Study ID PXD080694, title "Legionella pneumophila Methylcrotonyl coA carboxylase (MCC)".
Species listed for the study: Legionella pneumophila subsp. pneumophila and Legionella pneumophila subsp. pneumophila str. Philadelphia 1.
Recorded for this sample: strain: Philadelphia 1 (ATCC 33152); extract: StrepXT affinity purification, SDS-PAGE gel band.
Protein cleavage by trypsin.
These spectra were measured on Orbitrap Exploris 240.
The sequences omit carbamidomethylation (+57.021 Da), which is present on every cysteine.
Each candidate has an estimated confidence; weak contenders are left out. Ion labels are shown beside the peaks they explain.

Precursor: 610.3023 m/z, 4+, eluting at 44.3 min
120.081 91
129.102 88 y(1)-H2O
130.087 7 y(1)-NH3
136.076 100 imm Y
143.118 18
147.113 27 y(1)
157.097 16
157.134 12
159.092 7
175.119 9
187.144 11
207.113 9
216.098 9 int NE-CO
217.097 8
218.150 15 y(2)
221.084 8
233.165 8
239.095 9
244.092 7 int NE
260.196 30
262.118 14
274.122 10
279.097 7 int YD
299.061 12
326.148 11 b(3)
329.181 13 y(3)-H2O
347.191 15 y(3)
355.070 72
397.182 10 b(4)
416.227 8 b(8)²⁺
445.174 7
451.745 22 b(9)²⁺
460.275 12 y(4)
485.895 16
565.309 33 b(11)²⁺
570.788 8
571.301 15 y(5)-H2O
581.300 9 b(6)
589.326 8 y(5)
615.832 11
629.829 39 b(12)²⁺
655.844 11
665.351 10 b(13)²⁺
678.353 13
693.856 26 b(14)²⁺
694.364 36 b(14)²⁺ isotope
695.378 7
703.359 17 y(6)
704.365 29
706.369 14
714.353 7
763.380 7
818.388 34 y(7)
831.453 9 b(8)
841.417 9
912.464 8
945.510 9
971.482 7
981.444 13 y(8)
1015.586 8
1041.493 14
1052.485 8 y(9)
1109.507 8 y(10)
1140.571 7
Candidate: STHAALLHAINEAGAYDNEIEAK
How sure: 99%
Elemental formula: C105H164N30O37
Precursor mass error: -3.0 ppm
Explained intensity: 53%
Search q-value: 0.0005
Protein's organism: Legionella pneumophila
Precursor neutral mass: 2437.180 Da